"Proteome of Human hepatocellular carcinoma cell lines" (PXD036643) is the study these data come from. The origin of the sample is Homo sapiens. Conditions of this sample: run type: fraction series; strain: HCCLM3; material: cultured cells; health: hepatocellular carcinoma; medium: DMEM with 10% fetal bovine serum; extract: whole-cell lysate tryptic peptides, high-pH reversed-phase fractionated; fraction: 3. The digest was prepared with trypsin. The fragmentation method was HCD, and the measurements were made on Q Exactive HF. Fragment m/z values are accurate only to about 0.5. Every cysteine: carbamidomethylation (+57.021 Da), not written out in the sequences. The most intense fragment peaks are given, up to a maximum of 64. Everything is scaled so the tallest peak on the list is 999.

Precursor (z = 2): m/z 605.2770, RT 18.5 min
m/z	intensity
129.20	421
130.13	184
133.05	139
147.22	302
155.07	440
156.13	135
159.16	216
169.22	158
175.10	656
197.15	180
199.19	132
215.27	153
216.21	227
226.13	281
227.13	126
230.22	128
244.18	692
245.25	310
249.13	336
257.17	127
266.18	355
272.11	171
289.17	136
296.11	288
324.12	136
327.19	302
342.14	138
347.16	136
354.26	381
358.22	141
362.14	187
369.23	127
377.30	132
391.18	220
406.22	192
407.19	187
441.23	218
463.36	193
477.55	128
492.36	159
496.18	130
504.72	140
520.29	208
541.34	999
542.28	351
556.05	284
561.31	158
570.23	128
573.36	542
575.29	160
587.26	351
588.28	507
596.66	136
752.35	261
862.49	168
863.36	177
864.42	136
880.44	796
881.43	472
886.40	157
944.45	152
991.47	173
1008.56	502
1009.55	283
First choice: EAEGPGAGDGPPR, probability 0.75; else KTPMCEKCR, probability 0.05
The fragments do not clearly separate these candidates.
Precursor neutral mass: 1208.539 Da
Matched peaks for the first candidate: y_5 = 541.34 | y_10 = 880.44 | y_1 = 175.10 | y_10 13C = 881.43 | y_5 13C = 542.28 | y_11 = 1009.55 | y_2 = 272.11 | y_10-H2O = 862.49 | b_4-H2O or y_3 = 369.23